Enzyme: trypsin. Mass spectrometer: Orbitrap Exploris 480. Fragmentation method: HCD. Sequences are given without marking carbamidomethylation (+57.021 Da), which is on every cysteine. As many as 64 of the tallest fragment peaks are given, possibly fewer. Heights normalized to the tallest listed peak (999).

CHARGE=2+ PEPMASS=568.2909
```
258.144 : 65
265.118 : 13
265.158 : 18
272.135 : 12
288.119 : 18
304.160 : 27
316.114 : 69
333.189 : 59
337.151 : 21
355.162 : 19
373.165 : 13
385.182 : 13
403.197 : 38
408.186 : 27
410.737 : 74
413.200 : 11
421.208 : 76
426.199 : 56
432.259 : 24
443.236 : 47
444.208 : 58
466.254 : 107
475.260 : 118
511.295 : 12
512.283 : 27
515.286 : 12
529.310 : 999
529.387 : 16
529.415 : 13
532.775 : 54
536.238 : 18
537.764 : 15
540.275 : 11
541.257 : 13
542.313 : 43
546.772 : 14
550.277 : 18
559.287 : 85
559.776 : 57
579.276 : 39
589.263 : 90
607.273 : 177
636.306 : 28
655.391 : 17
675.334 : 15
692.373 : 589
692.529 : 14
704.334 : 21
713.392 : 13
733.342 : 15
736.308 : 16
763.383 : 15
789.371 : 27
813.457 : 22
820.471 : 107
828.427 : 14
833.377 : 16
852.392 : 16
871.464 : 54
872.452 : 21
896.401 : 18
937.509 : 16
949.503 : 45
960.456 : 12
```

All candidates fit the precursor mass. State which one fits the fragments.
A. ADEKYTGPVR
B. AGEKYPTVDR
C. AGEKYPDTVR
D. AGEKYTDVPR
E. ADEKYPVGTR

The peptide is ADEKYPVGTR (E).

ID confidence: 0.99
What each peak is:
333.189,y3
432.259,y4
529.310,y5
265.158,y5++
692.373,y6
820.471,y7
410.737,y7++
949.503,y8
475.260,y8++
532.775,y9++
316.114,b3
444.208,b4
607.273,b5
704.334,b6
511.295,y5-H2O
512.283,y5-NH3
466.254,y8-H2O++
426.199,b4-H2O
589.263,b5-H2O
288.119,a3
579.276,a5
559.287,precursor-H2O++
559.776,precursor-NH3++
258.144,internal EK
403.197,internal EKY-H2O
421.208,internal EKY
536.238,internal DEKY